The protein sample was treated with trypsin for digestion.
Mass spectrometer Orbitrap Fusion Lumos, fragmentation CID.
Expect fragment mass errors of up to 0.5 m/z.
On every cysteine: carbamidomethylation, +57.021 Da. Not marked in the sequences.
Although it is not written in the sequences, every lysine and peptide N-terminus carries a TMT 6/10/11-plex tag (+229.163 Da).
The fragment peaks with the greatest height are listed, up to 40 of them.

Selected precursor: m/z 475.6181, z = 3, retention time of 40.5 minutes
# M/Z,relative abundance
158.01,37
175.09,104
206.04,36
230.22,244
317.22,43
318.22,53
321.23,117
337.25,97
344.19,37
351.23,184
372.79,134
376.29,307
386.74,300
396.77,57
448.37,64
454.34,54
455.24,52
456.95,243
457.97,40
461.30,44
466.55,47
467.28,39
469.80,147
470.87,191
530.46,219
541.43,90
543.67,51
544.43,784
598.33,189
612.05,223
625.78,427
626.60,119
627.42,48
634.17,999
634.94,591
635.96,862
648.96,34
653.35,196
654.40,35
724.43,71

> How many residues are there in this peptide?
Length: 8 residues.

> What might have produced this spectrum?
NKAPAFYR
Confidence in the match: almost certain, 99%
Other candidates: none found

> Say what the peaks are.
y1: 175.09
y5: 653.35
y6: 724.43
y7++: 541.43
b1: 344.19
b2++: 351.23
b3++: 386.74
b5++: 470.87
b6++: 544.43
b7++: 625.78
y1-NH3: 158.01
y2-NH3: 321.23
y3-H2O: 467.28
precursor-H2O+++: 469.80
y5 isotope: 654.40